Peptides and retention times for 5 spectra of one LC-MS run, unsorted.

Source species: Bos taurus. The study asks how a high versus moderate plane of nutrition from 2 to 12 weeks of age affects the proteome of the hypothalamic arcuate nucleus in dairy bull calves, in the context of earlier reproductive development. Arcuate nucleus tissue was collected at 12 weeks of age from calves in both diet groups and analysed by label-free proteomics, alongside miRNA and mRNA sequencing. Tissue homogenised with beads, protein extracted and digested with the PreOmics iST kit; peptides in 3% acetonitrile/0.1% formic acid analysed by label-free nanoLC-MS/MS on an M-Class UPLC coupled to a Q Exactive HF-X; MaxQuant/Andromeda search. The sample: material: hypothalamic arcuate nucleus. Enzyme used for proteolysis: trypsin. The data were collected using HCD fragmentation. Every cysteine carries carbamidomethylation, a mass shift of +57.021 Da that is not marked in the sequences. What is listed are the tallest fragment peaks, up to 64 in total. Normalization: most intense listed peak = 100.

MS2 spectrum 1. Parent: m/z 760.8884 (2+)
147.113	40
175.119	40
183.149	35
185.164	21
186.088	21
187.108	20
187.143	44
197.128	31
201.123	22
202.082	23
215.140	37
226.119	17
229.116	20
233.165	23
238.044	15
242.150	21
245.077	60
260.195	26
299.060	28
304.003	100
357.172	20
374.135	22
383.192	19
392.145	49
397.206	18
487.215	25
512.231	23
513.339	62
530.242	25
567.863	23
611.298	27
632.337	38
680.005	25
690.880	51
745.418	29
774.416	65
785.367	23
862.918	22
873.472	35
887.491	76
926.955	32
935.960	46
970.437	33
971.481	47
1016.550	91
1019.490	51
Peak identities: 147.113 = y(1), 260.195 = y(2), 513.339 = y(5), 774.416 = y(7), 887.491 = y(8), 1016.550 = y(9), 245.077 = b(2), 392.145 = b(3), 374.135 = b(3)-H2O, 487.215 = b(4)-H2O
Ranking:
1. EDFIELCTPGVIK (99%)
RT (min): 85.3

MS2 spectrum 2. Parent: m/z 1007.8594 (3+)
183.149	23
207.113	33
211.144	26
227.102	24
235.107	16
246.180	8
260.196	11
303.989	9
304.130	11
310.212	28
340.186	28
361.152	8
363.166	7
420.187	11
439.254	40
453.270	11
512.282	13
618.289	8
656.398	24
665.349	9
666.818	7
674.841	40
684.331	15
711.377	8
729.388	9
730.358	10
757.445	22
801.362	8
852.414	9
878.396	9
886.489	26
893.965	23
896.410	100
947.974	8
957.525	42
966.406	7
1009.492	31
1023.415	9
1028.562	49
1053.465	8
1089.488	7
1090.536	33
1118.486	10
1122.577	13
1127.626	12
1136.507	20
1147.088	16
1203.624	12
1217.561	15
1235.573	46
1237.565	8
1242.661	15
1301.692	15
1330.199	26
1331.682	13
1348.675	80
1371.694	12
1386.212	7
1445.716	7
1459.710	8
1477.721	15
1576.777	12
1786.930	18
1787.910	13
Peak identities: 246.180 = y(2), 656.398 = y(6), 757.445 = y(7), 886.489 = y(8), 957.525 = y(9), 1028.562 = y(10), 1127.626 = y(11), 1242.661 = y(12), 1371.694 = y(13), 1090.536 = y(22)++, 1147.088 = y(23)++, 1203.624 = y(24)++, 1301.692 = y(26)++, 1330.199 = y(27)++, 235.107 = b(2), 363.166 = b(3), 420.187 = b(4), 729.388 = b(7), 947.974 = b(19)++, 711.377 = b(7)-H2O, 207.113 = a(2), 310.212 = int PVL
Ranking:
1. SFQGPVLIGSSHGGVNIEDVAAETPEAIVK (99%)
RT (min): 95.8

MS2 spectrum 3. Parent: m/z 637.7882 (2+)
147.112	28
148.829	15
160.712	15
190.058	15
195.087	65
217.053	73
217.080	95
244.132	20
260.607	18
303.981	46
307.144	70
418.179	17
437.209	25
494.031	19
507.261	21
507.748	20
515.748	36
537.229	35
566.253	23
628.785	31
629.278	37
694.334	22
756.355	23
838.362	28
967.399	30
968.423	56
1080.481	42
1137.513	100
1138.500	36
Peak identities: 147.112 = y(1), 307.144 = y(2), 537.229 = y(4), 838.362 = y(7), 967.399 = y(8), 1080.481 = y(9), 1137.513 = y(10), 195.087 = b(2), 437.209 = b(4), 566.253 = b(5), 968.423 = b(9), 418.179 = y(3)-H2O, 628.785 = parent-H2O++, 629.278 = parent-NH3++
Ranking:
1. HGLEETATECK (99%)
RT (min): 19.5

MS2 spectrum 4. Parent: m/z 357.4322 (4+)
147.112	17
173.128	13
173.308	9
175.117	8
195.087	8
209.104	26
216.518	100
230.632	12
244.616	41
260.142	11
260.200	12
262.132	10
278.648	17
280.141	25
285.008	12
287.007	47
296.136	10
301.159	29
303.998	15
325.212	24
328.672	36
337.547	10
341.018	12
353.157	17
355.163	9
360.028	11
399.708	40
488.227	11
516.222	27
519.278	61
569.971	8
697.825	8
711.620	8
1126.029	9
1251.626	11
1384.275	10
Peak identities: 147.112 = y(1), 519.278 = y(5), 260.142 = y(5)++, 328.672 = y(6)++, 399.708 = y(8)++, 296.136 = b(3), 353.157 = b(4), 516.222 = b(5), 1251.626 = y(12)-NH3, 488.227 = a(5), 280.141 = int AAH
Ranking:
1. SAHGYIAAHPSSTK (99%)
RT (min): 17.9

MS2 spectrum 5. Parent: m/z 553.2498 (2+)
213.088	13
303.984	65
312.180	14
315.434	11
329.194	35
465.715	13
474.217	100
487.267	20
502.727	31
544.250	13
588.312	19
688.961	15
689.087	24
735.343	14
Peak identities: 329.194 = y(3), 487.267 = y(5), 588.312 = y(6), 735.343 = y(7), 474.217 = y(9)++, 502.727 = y(10)++, 544.250 = parent-H2O++, 213.088 = int PD
Ranking:
1. TGPDM[Oxidation]TSAPGR (99%)
RT (min): 16.3